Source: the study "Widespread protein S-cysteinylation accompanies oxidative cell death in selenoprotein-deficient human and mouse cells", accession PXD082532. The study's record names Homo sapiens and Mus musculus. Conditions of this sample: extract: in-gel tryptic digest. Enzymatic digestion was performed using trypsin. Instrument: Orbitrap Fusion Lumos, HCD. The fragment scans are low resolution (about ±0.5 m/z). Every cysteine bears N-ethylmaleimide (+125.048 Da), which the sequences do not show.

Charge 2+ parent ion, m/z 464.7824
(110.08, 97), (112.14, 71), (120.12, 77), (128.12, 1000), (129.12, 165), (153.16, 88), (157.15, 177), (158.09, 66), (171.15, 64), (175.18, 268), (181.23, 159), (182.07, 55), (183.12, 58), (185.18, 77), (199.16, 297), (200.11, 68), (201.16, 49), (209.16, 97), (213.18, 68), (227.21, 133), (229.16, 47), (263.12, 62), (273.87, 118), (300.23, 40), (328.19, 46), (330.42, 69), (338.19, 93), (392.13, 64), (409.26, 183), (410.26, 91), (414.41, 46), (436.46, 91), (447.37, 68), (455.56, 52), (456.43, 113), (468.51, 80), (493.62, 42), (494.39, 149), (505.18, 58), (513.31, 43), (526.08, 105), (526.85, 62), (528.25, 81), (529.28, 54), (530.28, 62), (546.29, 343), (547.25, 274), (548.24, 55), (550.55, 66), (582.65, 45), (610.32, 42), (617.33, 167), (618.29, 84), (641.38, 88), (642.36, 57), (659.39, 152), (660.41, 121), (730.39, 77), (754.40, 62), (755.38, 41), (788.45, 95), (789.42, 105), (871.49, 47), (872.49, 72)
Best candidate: RLEELLR (65%) or (+42.01)-RLSELLR (10%)
Peak assignments under the best match: {"175.18": "y1", "530.28": "y4", "659.39": "y5", "528.25": "b4", "641.38": "b5", "157.15": "y1-H2O", "513.31": "y4-NH3"}